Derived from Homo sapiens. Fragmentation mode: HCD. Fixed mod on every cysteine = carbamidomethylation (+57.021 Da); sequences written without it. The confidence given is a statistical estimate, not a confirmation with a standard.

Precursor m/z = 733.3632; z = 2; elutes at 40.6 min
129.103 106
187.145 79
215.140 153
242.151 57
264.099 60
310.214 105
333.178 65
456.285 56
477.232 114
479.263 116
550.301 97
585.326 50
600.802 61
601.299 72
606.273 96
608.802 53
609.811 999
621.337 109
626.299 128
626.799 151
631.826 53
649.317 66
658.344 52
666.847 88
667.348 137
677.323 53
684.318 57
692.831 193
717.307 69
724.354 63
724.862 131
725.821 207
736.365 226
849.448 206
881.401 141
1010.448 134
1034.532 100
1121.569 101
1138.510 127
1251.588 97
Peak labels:
ion	m/z
y3	333.178
y5	477.232
y6	606.273
y8	881.401
y9	1010.448
y10	1138.510
y11	1251.588
y11^2+	626.299
b2	215.140
b4	456.285
b5	585.326
b12^2+	666.847
y7-NH3	717.307
b3-H2O	310.214
a2	187.145
p-H2O^2+	724.354
y11^2+ iso1	626.799
b12^2+ iso1	667.348
Peptide: LTLQEFQEGSKAD, probability 0.99
Formula: C63H100N16O24
Calculated monoisotopic mass: 1464.7096 Da
Explained intensity: 37%
Backbone bonds with an ion: 8 of 12
Protein's organism: Homo sapiens
Precursor neutral mass: 1464.712 Da
Order taken from the database: L1-T2, F6-Q7, G9-S10, K11-A12